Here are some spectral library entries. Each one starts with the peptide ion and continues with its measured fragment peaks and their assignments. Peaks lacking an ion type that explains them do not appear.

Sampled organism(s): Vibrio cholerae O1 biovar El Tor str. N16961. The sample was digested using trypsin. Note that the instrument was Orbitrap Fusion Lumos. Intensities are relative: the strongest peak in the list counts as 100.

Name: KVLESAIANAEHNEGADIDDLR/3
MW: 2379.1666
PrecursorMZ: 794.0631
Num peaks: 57
101.11 6 a1+
110.07 19 H immonium
158.09 3 y1-NH3+
175.12 19 y1+
185.13 3 internal AI
185.17 6 internal VL-CO
186.09 4 internal AN
200.18 6 a2+
210.16 7 b2-H2O+
211.14 6 b2-NH3+
213.16 4 internal VL
215.14 5 internal LE-CO
228.17 11 b2+
243.13 8 internal LE
252.11 4 internal HN
271.18 3 y2-NH3+
272.16 5 internal SAI
288.20 100 y2+
313.26 4 a3+
323.24 7 b3-H2O+
330.17 5 internal LES
341.26 5 b3+
401.20 9 internal LESA
403.23 19 y3+
442.31 3 a4+
470.30 3 b4+
518.26 6 y4+
627.79 12 y11++
631.34 23 y5+
689.36 3 b13++
746.37 8 y6+
784.85 6 y14++
817.41 5 y7+
820.37 13 y15++
874.43 29 y8+
876.91 7 y16++
912.43 6 y17++
947.44 4 y18-NH3++
955.95 14 y18++
985.46 6 y9-H2O+
997.56 3 b10+
1003.47 21 y9+
1011.47 4 y19-H2O++
1011.96 6 y19-NH3++
1020.47 10 y19++
1068.50 6 y20-NH3++
1077.01 20 y20++
1100.48 6 y10-NH3+
1117.51 34 y10+
1237.54 3 y11-NH3+
1254.57 23 y11+
1365.61 3 y12-H2O+
1366.59 3 y12-NH3+
1383.62 9 y12+
1454.65 7 y13+
1568.70 7 y14+
1639.73 9 y15+
Assignment confidence: 99%

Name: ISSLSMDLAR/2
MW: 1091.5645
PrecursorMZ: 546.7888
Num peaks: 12
173.13 51 a2+
175.12 100 y1+
183.11 27 b2-H2O+
201.12 92 b2+
270.15 25 b3-H2O+
437.73 18 y8-H2O++
537.79 19 p-H2O++
605.30 24 y5+
692.34 59 y6+
805.42 24 y7+
892.46 74 y8+
979.49 97 y9+
Assignment confidence: 99%

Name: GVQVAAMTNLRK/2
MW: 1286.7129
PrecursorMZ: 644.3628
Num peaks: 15
101.07 34 Q immonium
129.10 39 a2+
147.11 8 y1+
157.10 19 b2+
285.16 61 b3+
299.17 7 internal QVA
384.22 11 b4+
455.26 11 b5+
557.31 14 y10-H2O++
557.80 17 y10-NH3++
566.32 8 y10++
631.39 17 y5+
833.47 59 y7+
904.50 100 y8+
1003.57 47 y9+
Assignment confidence: 99%

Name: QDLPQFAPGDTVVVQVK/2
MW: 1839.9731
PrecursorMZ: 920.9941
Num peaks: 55
101.07 7 a1+
120.08 2 F immonium
129.10 3 y1-H2O+
147.11 5 y1+
198.12 13 internal PQ-CO
201.12 3 internal TV
216.10 6 a2+
226.08 14 b2-H2O+
226.12 85 internal PQ
227.07 11 b2-NH3+
228.13 7 internal VQ
228.17 2 y2-H2O+
244.09 49 b2+
246.18 10 y2+
270.11 17 internal PGD
276.14 4 internal QF
300.19 4 internal TVV
327.20 8 internal VVQ
329.18 2 a3+
339.16 10 b3-H2O+
339.20 3 internal LPQ
340.15 8 b3-NH3+
341.15 5 internal APGD
347.17 4 internal QFA
356.23 9 y3-H2O+
357.18 33 b3+
357.22 7 y3-NH3+
371.16 8 internal PGDT
373.19 40 internal PQF
374.24 13 y3+
436.22 3 b4-H2O+
444.23 31 internal PQFA
454.23 8 b4+
470.22 18 internal PGDTV
473.31 29 y4+
564.28 4 b5-H2O+
565.26 7 b5-NH3+
569.29 29 internal PGDTVV
572.38 16 y5+
582.29 2 b5+
671.45 3 y6+
685.38 5 y13-H2O++
711.35 3 b6-H2O+
712.33 7 b6-NH3+
742.91 5 y14++
782.39 6 b7-H2O+
800.40 4 b7+
944.54 6 y9+
1023.59 4 y10-H2O+
1024.58 5 y10-NH3+
1041.60 100 y10+
1095.60 2 y11-NH3+
1112.63 31 y11+
1259.70 21 y12+
1484.81 15 y14+
Assignment confidence: 99%

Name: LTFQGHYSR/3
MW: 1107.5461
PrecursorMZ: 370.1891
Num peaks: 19
101.07 17 Q immonium
110.07 15 H immonium
120.08 66 F immonium
136.08 30 Y immonium
175.12 32 y1+
187.14 19 a2+
215.14 8 b2+
262.15 18 y2+
281.64 17 y4++
310.15 10 y5++
358.15 7 internal GHY
365.18 24 y6-H2O++
365.67 38 y6-NH3++
425.21 35 y3+
447.72 10 y7++
562.27 22 y4+
619.29 100 y5+
730.33 25 y6-NH3+
747.35 58 y6+
Assignment confidence: 99%

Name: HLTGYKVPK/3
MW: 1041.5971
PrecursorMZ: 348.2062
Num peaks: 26
110.07 67 H immonium
129.10 100 y1-H2O+
130.09 19 y1-NH3+
136.08 54 Y immonium
147.11 28 y1+
169.13 6 internal VP-CO
187.14 3 internal LT-CO
197.13 5 internal VP
215.14 5 internal LT
223.16 37 a2+
226.15 20 y2-H2O+
227.14 4 y2-NH3+
244.17 71 y2+
251.15 64 b2+
292.17 4 internal YK
343.23 12 y3+
352.20 8 b3+
391.22 12 b7-H2O++
400.23 8 b7++
409.22 18 b4+
448.26 5 internal GYKV
471.33 6 y4+
544.29 15 a5+
554.27 5 b5-H2O+
572.28 16 b5+
700.38 6 b6+
Assignment confidence: 99%